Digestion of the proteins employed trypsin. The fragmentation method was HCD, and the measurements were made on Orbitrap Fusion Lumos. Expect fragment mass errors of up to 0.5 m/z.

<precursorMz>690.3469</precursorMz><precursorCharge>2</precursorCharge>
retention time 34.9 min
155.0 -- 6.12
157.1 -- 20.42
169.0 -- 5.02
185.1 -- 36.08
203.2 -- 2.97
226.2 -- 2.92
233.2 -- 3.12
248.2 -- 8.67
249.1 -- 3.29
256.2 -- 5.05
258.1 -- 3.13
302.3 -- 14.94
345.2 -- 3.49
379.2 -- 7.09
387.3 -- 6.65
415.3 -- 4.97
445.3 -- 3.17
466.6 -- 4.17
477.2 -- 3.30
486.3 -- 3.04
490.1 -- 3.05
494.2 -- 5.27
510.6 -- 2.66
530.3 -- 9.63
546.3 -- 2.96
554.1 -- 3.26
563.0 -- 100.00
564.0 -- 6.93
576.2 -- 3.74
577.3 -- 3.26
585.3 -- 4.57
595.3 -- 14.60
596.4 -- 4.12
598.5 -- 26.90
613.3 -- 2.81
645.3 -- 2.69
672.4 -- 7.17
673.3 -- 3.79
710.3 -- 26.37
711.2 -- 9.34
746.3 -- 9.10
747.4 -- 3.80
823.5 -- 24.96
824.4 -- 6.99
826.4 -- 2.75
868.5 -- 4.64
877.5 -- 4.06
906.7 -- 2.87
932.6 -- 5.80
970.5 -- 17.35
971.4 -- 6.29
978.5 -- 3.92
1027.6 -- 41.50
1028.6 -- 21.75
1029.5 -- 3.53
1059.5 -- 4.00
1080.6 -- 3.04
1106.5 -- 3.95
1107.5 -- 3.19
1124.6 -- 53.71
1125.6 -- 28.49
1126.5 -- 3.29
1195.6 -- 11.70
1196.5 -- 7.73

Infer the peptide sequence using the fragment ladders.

Neutral precursor mass: 1378.679 Da, from m/z 690.3469 at charge 2+.

y-ion ladder, read starting at the C-terminus, from H2O plus a proton (19.018):
y2 248.2: +229.2 = a gap that fits D + N, or K/Q + T (order open)
y3 379.2: +131.0 = M
y4 494.2: +115.0 = D
y5 595.3: +101.1 = T
y6 710.3: +115.0 = D
y7 823.5: +113.2 = L/I
y8 970.5: +147.0 = F
y9 1027.6: +57.1 = G
y10 1124.6: +97.0 = P
y11 1195.6: +71.0 = A
From: last y ion; to: whole peptide (MH+); difference: 184.1 = a gap that fits A + L/I, or P + S (order open)

b series (read from the N-terminus; start 1.007, a proton):
b2 185.1: +184.1 = a gap that fits A + L/I, or P + S (order open)
b3 256.2: +71.1 = A

From these steps alone: [gap 184.1]APGFLDTDM[gap 229.2]. L is written for L/I.

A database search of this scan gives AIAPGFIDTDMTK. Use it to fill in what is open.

Gap 184.1 -> AI (184.121)
Gap 229.2 -> TK (229.143)
Total: 1378.680 Da calculated, 1378.679 Da from the precursor.

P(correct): 99%
Ions assigned: y(10)^2+ = 563.0 | y(10) = 1124.6 | y(9) = 1027.6 | b(2) = 185.1 | y(10) isotope = 1125.6 | y(11)^2+ = 598.5 | y(6) = 710.3 | y(7) = 823.5 | y(9) isotope = 1028.6 | a(2) = 157.1 | y(8) = 970.5 | y(5) = 595.3 | y(11) = 1195.6 | y(6) isotope = 711.2 | y(2) = 248.2 | y(11) isotope = 1196.5 | y(3) = 379.2 | y(7) isotope = 824.4 | y(8) isotope = 971.4 | y(4) = 494.2 | b(3) = 256.2 | b(9)-H2O = 868.5 | y(5) isotope = 596.4 | y(10)-H2O = 1106.5